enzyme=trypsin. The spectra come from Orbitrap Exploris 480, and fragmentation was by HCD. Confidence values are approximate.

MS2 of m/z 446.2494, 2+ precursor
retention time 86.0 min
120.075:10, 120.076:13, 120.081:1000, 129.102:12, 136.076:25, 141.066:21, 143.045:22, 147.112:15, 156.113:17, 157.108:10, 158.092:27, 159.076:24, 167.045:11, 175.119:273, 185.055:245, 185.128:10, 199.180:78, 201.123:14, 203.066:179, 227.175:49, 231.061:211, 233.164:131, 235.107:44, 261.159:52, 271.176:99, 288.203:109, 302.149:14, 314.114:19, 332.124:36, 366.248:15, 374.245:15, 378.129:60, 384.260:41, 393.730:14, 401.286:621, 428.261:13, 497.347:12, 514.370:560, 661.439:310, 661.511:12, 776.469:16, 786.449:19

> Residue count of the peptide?
Peptide length = 7 residues.

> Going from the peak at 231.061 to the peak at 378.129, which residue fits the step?
Delta = 147.068; match: phenylalanine (F) (residue mass 147.068).

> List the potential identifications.
DDFIIIR - very strong

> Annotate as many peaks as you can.
imm. F (120.081) | y3 (401.286) | y4 (514.370) | y5 (661.439) | y1 (175.119) | b2 (231.061) | a2 (203.066) | int FI-CO (233.164) | y2 (288.203) | y2-NH3 (271.176) | int II-CO (199.180) | b3 (378.129) | int FI (261.159) | int II (227.175) | y3-NH3 (384.260) | y1-NH3 (158.092) | y6 (776.469) | int FII (374.245) | y4-NH3 (497.347) | y1-H2O (157.108)

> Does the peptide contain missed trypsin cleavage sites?
Missed sites: 0.

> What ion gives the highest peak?
For m/z 120.081, the assignment is imm. F: the immonium ion of phenylalanine.

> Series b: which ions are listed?
b2 and b3.